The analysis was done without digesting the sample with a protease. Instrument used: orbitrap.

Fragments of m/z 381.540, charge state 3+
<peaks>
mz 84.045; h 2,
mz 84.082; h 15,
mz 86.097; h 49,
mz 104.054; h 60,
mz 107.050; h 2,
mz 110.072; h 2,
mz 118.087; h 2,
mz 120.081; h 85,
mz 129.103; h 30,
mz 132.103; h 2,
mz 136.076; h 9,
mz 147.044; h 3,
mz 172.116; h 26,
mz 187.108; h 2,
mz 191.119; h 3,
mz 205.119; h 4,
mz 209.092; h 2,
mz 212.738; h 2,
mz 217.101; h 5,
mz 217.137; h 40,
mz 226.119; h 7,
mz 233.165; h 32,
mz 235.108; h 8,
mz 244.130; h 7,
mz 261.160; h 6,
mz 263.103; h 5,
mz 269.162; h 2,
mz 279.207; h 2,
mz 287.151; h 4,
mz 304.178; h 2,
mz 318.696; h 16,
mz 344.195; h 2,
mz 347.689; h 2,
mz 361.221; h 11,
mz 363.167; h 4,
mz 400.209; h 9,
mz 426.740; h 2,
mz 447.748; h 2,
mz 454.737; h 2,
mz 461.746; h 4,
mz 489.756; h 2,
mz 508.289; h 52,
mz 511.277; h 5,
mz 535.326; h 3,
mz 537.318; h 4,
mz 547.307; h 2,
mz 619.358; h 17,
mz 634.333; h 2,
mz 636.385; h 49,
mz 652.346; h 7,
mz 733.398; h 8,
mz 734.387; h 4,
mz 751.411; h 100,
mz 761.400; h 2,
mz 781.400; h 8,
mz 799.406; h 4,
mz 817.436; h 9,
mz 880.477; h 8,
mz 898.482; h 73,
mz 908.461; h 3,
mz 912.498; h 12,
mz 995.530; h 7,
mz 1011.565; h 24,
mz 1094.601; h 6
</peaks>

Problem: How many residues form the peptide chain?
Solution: Residues: 9.

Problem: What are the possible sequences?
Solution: MLFDKFRSV
Estimated confidence: secure, 99%

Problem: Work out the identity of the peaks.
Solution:
118.087,y1 +V
205.119,y2 +S
361.221,y3 +R
508.289,y4 +F
636.385,y5 +K
318.696,y5^2+
751.411,y6 +D
898.482,y7 +F
1011.565,y8 +L
187.108,y2-H2O
344.195,y3-NH3
619.358,y5-NH3
733.398,y6-H2O
734.387,y6-NH3
880.477,y7-H2O
217.137,a2
233.165,int(LF-CO)
235.108,int(FD-CO)
244.130,int(DK)
261.160,int(LF)
263.103,int(FD)
304.178,int(FR)
84.082,Imm-K-NH3
86.097,Imm-L/I
104.054,Imm-M
120.081,Imm-F

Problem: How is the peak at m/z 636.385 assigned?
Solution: m/z 636.385: y5, the last 5 residues (KFRSV), charge 1+.

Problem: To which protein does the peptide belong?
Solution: GATOR1 complex protein NPRL3 (NPRL3, Q12980), residues 542 to 550.

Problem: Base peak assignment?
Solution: The ion observed at m/z 751.411 is y6. It represents the last 6 residues (DKFRSV), charge 1+.